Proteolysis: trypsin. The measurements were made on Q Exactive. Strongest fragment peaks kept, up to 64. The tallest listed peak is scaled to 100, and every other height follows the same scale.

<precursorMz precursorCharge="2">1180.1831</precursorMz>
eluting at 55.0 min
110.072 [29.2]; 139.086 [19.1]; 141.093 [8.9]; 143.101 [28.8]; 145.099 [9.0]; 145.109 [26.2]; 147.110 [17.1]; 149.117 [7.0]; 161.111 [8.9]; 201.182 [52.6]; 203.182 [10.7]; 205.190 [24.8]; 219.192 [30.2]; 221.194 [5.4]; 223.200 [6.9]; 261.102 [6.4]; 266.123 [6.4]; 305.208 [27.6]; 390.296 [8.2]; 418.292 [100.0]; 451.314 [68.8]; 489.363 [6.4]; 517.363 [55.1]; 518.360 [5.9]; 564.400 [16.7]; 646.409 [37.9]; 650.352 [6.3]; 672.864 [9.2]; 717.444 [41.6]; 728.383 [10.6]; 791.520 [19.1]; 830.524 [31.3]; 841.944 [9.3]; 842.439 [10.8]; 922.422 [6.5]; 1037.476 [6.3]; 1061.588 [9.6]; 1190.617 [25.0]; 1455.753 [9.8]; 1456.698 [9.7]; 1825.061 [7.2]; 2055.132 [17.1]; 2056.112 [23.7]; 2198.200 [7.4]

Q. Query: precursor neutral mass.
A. (m/z − 1.00728) × 2 = 2358.352 Da.

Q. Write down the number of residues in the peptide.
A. Number of residues: 15.

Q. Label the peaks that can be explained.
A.
y1: 451.314
y2: 564.400
y4: 791.520
b1: 418.292
b2: 517.363
b3: 646.409
b4: 717.444
b5: 830.524
b7: 1061.588
b8: 1190.617
b10: 1455.753
b10++: 728.383
b12++: 841.944
a1: 390.296
a2: 489.363
internal HQ: 266.123
H immonium: 110.072
b12++ M+1: 842.439

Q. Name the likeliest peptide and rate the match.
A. (+304.21)-LVEALC(+57.02)AEHQINLIK(+304.21), probability 0.99

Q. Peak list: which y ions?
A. y1, y2 and y4.